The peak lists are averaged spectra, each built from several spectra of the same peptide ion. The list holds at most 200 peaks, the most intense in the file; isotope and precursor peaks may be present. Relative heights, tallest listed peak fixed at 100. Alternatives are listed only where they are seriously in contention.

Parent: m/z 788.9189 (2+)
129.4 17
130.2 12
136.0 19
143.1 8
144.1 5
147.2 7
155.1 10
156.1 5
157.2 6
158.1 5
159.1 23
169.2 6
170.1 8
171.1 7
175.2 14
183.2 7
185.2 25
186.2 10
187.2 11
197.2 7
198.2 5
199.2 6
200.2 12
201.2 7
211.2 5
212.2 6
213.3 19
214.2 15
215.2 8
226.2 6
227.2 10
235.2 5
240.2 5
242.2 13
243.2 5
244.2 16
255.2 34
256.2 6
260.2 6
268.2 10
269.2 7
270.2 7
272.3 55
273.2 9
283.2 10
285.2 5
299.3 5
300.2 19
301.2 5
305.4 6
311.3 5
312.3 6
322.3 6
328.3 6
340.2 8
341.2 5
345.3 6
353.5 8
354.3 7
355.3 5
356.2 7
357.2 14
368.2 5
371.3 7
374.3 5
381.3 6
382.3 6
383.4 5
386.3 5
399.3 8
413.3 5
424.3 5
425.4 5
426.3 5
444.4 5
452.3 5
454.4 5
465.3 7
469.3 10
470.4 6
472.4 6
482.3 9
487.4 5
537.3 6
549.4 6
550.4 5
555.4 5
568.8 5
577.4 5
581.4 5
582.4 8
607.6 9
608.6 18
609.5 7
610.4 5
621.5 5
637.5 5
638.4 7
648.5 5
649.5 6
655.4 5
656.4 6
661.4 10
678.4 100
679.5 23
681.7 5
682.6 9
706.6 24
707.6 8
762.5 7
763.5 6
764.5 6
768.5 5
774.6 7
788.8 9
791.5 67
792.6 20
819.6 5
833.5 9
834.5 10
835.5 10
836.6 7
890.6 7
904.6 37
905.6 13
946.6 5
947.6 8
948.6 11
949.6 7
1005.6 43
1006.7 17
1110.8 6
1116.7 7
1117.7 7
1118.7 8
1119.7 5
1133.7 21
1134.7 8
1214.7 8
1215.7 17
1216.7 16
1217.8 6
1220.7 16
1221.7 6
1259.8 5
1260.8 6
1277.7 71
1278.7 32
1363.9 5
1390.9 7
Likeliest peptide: WLGSQTILPVC[Carbamidomethyl]FR - very strong
Elemental formula: C73H113N19O18S; Share of listed intensity explained: 40%; Order not fixed by the main ion series: none
Assigned peaks:
y_5	678.4
y_11	1277.7
y_6	791.5
a_2	272.3
y_8	1005.6
y_7	904.6
y_11 isotope	1278.7
y_5 isotope	679.5
y_9	1133.7
y_6 isotope	792.6
b_2	300.2
y_8 isotope	1006.7
y_10	1220.7
y_1	175.2
b_3	357.2
y_7 isotope	905.6
y_5-NH3	661.4
y_3	482.3
y_9 isotope	1134.7
y_12	1390.9
y_10 isotope	1221.7
y_2	322.3
b_6-NH3	656.4
y_1-H2O	157.2
y_11-H2O	1259.8
b_7-H2O	768.5
b_6-H2O	655.4
y_4	581.4
b_5-NH3	555.4
b_4	444.4

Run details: The analysed material came from Zea mays. How were the ions fragmented? By HCD. Expect fragment mass errors of up to 0.5 m/z.